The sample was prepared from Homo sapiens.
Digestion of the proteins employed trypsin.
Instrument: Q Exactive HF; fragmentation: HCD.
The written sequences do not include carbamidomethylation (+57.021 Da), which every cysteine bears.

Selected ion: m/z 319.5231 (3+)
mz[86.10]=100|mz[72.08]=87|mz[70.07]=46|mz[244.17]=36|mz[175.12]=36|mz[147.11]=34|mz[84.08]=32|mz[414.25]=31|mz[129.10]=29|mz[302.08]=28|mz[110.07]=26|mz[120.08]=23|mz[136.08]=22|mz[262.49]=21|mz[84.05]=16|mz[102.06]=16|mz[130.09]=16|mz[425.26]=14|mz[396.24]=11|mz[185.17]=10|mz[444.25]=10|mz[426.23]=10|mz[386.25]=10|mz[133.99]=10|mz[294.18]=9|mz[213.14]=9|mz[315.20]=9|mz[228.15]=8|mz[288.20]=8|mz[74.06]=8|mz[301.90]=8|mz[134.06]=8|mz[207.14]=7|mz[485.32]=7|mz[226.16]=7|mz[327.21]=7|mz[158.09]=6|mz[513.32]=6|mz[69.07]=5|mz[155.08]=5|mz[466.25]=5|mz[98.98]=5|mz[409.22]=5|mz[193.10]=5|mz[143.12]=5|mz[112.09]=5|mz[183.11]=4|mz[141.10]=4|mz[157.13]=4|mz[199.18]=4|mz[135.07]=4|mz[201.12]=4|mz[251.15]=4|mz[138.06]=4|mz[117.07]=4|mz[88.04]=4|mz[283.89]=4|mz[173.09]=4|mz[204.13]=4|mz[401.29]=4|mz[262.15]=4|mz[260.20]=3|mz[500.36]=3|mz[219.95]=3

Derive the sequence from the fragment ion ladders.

The precursor ion at m/z 319.5231 carries charge 3+, so its neutral mass is 955.547 Da.

y ions read from the C-terminal end; the starting point is water plus a proton (19.018):
y1 147.11: +128.09 = K
y2 244.17: +97.06 = P
y3 315.20: +71.03 = A
y4 444.25: +129.05 = E
Beyond the last y ion, up to the whole peptide (MH+): 512.30 = unidentified residues

b ladder (N-terminus first), start = proton (1.007):
b ion 327.21: +326.20 = unidentified residues
b ion 414.25: +87.04 = S
b ion 513.32: +99.07 = V

From these steps alone: (326.20 Da)SVEAPK.

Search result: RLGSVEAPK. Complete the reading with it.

Gap 326.20 -> RLG (326.207)
Its calculated mass is 955.545 Da, and the precursor gives 955.547.

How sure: 99%
Fragment assignments: 70.07: imm(P); 72.08: imm(V); 74.06: y1^2+; 84.05: imm(E-H2O); 84.08: imm(K-NH3); 86.10: imm(L/I); 102.06: imm(E); 112.09: imm(R-NH3); 129.10: y1-H2O; 130.09: y1-NH3; 147.11: y1; 226.16: y2-H2O; 244.17: y2; 315.20: y3; 327.21: b3; 386.25: a4; 396.24: b4-H2O; 414.25: b4; 426.23: y4-H2O; 444.25: y4; 485.32: a5; 513.32: b5